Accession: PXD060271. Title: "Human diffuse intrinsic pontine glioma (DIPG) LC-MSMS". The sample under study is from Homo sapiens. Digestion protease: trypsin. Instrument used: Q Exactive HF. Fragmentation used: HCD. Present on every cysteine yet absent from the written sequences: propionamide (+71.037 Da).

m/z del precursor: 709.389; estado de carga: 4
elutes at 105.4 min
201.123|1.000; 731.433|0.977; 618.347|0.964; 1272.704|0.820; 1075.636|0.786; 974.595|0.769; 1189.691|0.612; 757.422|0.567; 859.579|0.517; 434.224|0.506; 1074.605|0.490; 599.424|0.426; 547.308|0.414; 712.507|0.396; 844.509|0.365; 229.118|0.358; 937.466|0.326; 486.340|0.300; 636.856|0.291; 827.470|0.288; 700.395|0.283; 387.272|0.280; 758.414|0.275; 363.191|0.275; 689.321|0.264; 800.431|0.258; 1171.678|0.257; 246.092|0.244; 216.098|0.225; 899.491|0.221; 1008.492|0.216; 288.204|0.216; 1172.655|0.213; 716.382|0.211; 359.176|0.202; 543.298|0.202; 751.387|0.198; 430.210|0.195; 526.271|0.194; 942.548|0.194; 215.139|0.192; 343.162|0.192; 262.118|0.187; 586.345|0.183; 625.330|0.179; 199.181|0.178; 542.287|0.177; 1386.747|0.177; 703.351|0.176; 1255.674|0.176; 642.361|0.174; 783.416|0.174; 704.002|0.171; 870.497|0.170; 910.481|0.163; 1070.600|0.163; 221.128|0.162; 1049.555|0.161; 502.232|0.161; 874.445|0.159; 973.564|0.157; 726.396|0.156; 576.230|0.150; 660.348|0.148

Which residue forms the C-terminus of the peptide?
Lysine, symbol K.

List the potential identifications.
AIMNLVTGVTSLTFNPTTEILAIASEK
Posterior probability: 99%
Also possible: none

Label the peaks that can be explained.
y3 (363.191), y4 (434.224), y5 (547.308), y6 (618.347), y7 (731.433), y8 (844.509), y9 (973.564), y10 (1074.605), y12 (1272.704), y12++ (636.856), y13 (1386.747), b4 (430.210), b5 (543.298), b6 (642.361), b8 (800.431), b9 (899.491), y12-NH3 (1255.674), y14-H2O++ (758.414), b5-NH3 (526.271), b6-NH3 (625.330), b7-NH3 (726.396), b8-NH3 (783.416), internal IMN (359.176)

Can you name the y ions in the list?
y3, y4, y5, y6, y7, y8, y9, y10, y12 and y13.

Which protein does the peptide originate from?
U3 small nucleolar RNA-associated protein 18 homolog (UTP18, Q9Y5J1), residues 468 to 494.

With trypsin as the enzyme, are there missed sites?
It has none.

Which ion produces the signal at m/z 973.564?
m/z 973.564 is identified as y9, representing the last 9 residues (EILAIASEK), charge 1+.